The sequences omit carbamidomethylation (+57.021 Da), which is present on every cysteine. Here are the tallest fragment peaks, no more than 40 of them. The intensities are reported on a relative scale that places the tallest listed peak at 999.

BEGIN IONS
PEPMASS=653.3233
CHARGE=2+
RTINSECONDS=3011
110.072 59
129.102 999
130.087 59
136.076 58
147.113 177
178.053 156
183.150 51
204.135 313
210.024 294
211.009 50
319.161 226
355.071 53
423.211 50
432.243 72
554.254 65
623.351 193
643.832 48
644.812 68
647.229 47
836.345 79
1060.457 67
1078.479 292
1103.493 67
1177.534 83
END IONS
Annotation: 147.11 -> y1; 204.14 -> y2; 319.16 -> y3; 432.24 -> y4; 836.35 -> y7; 1078.48 -> y9; 1177.53 -> y10; 129.10 -> y1-H2O; 130.09 -> y1-NH3; 1060.46 -> y9-H2O; 644.81 -> precursor-NH3^2
Possible identities:
#1 KVLEDCEIN(deam)GK (confidence 99%)
Elemental formula: C54H92N14O21S
Calculated monoisotopic mass: 1304.6282 Da
Intensity explained: 67%
Cleavages seen: 7 of 10
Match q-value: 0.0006
Protein match: Cytochrome P450 4d1 (Cyp4d1, P33269)
Location: 389-399
Species: Drosophila melanogaster
Measured neutral mass: 1304.632 Da
Residues whose order the peaks leave open: L3-E4, D5-E7

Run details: Sample from Drosophila melanogaster. Protease: trypsin. Run on Q Exactive.